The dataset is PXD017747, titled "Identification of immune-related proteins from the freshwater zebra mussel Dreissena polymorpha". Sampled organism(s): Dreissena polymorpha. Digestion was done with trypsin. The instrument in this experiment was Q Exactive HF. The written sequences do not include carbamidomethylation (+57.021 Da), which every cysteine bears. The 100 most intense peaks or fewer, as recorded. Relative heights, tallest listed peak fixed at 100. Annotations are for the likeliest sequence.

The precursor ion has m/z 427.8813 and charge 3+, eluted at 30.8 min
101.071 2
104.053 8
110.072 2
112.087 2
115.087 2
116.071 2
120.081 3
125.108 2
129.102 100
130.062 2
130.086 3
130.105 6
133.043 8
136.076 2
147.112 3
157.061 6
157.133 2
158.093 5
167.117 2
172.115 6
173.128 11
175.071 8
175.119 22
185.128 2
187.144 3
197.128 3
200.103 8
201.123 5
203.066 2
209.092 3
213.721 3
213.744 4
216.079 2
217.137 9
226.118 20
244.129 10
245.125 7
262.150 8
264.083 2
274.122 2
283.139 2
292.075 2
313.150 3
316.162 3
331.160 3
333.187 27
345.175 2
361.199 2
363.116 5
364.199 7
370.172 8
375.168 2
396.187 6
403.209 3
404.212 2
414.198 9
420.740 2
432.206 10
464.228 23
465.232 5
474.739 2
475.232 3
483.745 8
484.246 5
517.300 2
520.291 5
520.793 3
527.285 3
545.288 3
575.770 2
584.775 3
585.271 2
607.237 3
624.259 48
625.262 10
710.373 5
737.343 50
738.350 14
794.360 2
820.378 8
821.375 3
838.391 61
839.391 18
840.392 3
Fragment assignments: 104.053 -> immonium M | 112.087 -> immonium R-NH3 | 133.043 -> immonium C(cam) | 158.093 -> y1-NH3 | 173.128 -> a2 | 175.071 -> int SD-CO | 175.119 -> y1 | 201.123 -> b2 | 203.066 -> int SD | 244.129 -> int DK | 245.125 -> y2-NH3 | 262.150 -> y2 | 274.122 -> int IC | 313.150 -> int SDK-H2O | 316.162 -> y3-NH3 | 331.160 -> int SDK | 333.187 -> y3 | 345.175 -> int DKT | 363.116 -> int CMA | 375.168 -> int TIC | 432.206 -> int SDKT | 464.228 -> y4 | 465.232 -> y4 iso1 | 474.739 -> y8-H2O++ | 475.232 -> b8++ | 483.745 -> y8++ | 484.246 -> y8++ iso1 | 517.300 -> a5 | 527.285 -> b5-H2O | 545.288 -> b5 | 575.770 -> y10-H2O++ | 584.775 -> y10++ | 607.237 -> y5-NH3 | 624.259 -> y5 | 625.262 -> y5 iso1 | 737.343 -> y6 | 738.350 -> y6 iso1 | 820.378 -> y7-H2O | 821.375 -> y7-H2O iso1 | 838.391 -> y7 | 839.391 -> y7 iso1 | 840.392 -> y7 iso2
Rank 1: LSDKTICMASR (prob. 99%)
Molecular formula: C51H92N16O18S2
Monoisotopic mass: 1280.6217 Da
Intensity explained: 62%
Protein's organism: Dreissena polymorpha
Neutral mass: 1280.622 Da